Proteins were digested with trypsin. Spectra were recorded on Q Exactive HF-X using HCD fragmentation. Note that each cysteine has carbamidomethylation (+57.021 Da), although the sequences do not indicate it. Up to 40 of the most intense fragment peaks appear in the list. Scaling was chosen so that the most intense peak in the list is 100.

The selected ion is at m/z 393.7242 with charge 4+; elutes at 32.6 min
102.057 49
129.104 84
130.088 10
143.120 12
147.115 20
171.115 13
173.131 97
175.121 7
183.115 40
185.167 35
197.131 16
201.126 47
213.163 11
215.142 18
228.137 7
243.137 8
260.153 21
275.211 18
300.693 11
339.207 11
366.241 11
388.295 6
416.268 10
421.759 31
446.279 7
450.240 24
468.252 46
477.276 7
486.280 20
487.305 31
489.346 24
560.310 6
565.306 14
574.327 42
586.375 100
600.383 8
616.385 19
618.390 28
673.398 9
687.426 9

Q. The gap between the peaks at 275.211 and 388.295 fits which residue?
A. Taking the difference yields 113.084, in agreement with leucine or isoleucine (L/I), residue mass 113.084.

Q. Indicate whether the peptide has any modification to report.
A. Negative.

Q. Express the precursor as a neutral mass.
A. By the relation M = (m/z − 1.00728) × 4, M is 1570.868 Da.

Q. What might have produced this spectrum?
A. EVKEPEEIETIKK [99%]

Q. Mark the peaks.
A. 147.115 = y(1)+ +K; 275.211 = y(2)+ +K; 388.295 = y(3)+ +I; 489.346 = y(4)+ +T; 618.390 = y(5)+ +E; 366.241 = y(6)++ +I; 129.104 = y(1)-H2O+; 130.088 = y(1)-NH3+; 600.383 = y(5)-H2O+; 300.693 = y(5)-H2O++; 421.759 = y(7)-H2O++; 486.280 = y(8)-H2O++; 339.207 = b(3)-H2O+; 468.252 = b(4)-H2O+; 565.306 = b(5)-H2O+; 102.057 = a(1)+; 201.126 = a(2)+